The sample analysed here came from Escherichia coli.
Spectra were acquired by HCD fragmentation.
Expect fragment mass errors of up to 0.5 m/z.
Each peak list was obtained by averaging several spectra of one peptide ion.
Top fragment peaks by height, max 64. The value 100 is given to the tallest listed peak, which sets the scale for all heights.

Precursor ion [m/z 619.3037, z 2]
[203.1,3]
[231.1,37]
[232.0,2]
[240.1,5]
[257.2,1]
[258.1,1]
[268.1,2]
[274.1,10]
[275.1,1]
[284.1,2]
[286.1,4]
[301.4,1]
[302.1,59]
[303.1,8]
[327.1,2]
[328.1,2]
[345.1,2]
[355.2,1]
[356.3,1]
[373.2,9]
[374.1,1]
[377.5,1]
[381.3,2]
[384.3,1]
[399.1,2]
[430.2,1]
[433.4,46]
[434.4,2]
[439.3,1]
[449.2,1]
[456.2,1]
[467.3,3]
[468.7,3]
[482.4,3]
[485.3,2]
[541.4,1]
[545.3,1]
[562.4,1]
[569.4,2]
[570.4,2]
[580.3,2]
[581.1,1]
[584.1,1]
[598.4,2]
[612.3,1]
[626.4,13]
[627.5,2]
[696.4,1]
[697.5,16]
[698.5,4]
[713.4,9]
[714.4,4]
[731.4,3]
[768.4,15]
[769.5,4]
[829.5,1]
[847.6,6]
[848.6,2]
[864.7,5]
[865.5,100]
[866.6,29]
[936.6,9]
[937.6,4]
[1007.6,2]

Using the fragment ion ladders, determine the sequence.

Since the precursor at m/z 619.3037 has charge 2+, its neutral mass is 1236.593 Da.

The y ions, taken from the C-terminus, build up from water plus a proton (19.018):
y? 381.3: +362.3 = residues not identified by this step
y? 482.4: +101.1 = T
y? 569.4: +87.0 = S
y? 626.4: +57.0 = G
y? 697.5: +71.1 = A
y? 768.4: +70.9 = A
y? 865.5: +97.1 = P
y? 936.6: +71.1 = A
y? 1007.6: +71.0 = A
Gap between the last y ion and the whole peptide (MH+): 230.0 = possibly D + D, or E + T, or M + V (order not shown)

Start at 1.007 (a proton) and follow the b series from the N-terminus:
b2 231.1: +230.1 = possibly D + D, or E + T, or M + V (order not shown)
b3 302.1: +71.0 = A
b4 373.2: +71.1 = A

Sequence with mass gaps: [230.1]AAPAAGST[362.3].

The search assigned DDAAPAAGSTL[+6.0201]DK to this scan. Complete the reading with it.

DD weighs 230.054, for the gap of 230.1.
L[+6.0201]DK weighs 362.226, for the gap of 362.3.
The whole peptide comes to 1236.593 Da, against 1236.593 measured.

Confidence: 0.99
Fragment matches: 381.3 -> y3+, 482.4 -> y4+, 569.4 -> y5+, 626.4 -> y6+, 697.5 -> y7+, 768.4 -> y8+, 865.5 -> y9+, 433.4 -> y9++, 936.6 -> y10+, 1007.6 -> y11+, 231.1 -> b2+, 302.1 -> b3+, 373.2 -> b4+, 847.6 -> y9-H2O+, 284.1 -> b3-H2O+, 203.1 -> a2+, 274.1 -> a3+, 374.1 -> b4+ isotope, 627.5 -> y6+ isotope, 698.5 -> y7+ isotope, 769.5 -> y8+ isotope, 866.6 -> y9+ isotope, 937.6 -> y10+ isotope